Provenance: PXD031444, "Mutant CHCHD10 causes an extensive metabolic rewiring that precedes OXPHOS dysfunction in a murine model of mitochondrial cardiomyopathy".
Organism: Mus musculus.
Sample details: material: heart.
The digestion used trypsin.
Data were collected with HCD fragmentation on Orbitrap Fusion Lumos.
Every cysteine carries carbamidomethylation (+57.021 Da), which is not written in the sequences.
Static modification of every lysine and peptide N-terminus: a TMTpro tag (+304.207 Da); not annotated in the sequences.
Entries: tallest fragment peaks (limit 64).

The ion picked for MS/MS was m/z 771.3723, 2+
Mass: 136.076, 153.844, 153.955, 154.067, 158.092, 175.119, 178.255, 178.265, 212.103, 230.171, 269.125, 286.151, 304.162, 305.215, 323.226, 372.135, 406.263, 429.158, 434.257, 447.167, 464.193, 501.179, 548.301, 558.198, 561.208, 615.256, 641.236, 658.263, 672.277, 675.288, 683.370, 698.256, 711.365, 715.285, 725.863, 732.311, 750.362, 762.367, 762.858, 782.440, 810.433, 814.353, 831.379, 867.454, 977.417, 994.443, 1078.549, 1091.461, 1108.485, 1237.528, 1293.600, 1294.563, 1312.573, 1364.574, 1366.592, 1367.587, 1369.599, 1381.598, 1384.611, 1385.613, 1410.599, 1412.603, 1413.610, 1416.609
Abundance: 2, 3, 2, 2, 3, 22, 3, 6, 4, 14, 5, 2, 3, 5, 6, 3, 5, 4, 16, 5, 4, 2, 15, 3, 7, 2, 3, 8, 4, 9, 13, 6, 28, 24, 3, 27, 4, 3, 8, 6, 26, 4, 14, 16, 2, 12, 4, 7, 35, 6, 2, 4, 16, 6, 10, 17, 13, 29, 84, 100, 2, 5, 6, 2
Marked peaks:
imm Y: 136.076
y1-NH3: 158.092
y1: 175.119
internal PN: 212.103
internal GPN: 269.125
y2-H2O: 286.151
y2: 304.162
tag ion: 305.215
internal PNC: 372.135
a1: 406.263
internal GPNC: 429.158
b1: 434.257
y3-NH3: 447.167
y3: 464.193
internal PNCE: 501.179
b2: 548.301
y4-NH3: 561.208
y5-NH3: 658.263
y5: 675.288
a3: 683.370
b3: 711.365
y6-NH3: 715.285
y6: 732.311
prec-H2O²⁺: 762.367
prec-NH3²⁺: 762.858
a4: 782.440
b4: 810.433
y7-NH3: 814.353
y7: 831.379
b5: 867.454
y8-NH3: 977.417
y8: 994.443
b7: 1078.549
y9-NH3: 1091.461
y9: 1108.485
Interpretation: ENYVGPNCER
Confidence: 0.99
Modifications: only the fixed ones
Error: +2.3 ppm
Species: Mus musculus
Precursor neutral mass: 1540.730 Da